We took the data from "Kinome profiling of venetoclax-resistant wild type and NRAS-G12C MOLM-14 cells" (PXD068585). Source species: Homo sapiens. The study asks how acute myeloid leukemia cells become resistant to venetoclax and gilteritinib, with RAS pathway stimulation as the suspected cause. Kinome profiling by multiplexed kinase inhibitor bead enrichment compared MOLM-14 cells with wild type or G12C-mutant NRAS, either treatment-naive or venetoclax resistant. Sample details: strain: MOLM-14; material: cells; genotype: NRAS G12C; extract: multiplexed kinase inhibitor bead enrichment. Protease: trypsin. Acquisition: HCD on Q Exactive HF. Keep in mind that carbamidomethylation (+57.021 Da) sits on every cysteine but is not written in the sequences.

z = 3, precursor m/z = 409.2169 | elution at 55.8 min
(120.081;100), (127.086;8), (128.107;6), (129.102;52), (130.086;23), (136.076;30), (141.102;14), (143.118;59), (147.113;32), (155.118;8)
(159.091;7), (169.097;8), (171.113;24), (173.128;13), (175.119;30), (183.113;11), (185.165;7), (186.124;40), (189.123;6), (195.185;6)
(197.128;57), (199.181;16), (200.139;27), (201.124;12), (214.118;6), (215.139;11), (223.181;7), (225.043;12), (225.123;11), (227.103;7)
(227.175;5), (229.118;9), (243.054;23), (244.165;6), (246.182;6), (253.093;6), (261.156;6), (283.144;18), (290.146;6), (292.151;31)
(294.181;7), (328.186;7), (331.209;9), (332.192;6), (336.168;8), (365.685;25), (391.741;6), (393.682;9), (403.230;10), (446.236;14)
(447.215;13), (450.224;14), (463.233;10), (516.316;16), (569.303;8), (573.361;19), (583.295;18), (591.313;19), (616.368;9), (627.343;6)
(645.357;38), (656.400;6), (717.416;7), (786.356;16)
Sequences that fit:
* NVLLDAHMNAK [0.99]
Formula: C52H88N16O16S
Precursor mass error: +0.3 ppm
Bond coverage: 7 of 10
Precursor neutral mass: 1224.629 Da
What each peak is:
147.113  y1
332.192  y3
463.233  y4
336.168  y6^2
786.356  y7
393.682  y7^2
450.224  y8^2
214.118  b2
129.102  y1-H2O
130.086  y1-NH3
200.139  y2-H2O
201.124  y2-NH3
186.124  a2